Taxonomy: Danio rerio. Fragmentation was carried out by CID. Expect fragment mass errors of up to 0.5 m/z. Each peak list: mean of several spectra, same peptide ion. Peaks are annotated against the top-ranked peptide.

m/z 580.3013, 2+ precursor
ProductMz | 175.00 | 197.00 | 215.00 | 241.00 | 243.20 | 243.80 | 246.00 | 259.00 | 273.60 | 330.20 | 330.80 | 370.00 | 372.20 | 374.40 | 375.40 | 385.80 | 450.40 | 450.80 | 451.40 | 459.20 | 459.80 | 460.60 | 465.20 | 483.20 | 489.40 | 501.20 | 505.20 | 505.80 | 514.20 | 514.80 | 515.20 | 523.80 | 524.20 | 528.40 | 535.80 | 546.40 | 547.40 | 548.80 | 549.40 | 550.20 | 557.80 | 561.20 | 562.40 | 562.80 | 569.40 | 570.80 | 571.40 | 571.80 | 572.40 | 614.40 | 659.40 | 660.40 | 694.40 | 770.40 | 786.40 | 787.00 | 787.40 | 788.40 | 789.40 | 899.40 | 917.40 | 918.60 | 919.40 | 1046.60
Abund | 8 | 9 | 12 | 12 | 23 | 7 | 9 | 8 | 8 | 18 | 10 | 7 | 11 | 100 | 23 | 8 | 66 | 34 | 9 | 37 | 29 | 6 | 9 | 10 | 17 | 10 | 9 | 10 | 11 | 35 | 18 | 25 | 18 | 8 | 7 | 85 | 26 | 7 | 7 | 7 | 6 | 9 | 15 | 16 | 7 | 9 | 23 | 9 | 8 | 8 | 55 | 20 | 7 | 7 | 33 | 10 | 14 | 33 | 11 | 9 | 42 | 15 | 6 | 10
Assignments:
175.00,y1
215.00,a2
243.20,b2
246.00,y2
273.60,y5(2+)
330.20,y6(2+)
372.20,b3
374.40,y3
375.40,y3 isotope
459.20,y8(2+)
483.20,b4-H2O
489.40,y4
501.20,b4
523.80,y9(2+)
528.40,y5-H2O
546.40,y5
547.40,y5 isotope
571.40,prec-H2O(2+)
614.40,b5
659.40,y6
660.40,y6 isotope
770.40,y7-H2O
786.40,b7
788.40,y7
789.40,y7 isotope
917.40,y8
918.60,y8 isotope
1046.60,y9
First choice: IEEELGDKAR
Conf.: confident, 99%
Mods: none
Calculated mass: 1158.5881 Da
Explained intensity: 59%
Cleavages seen: 9 of 9
Residues whose order the peaks leave open: none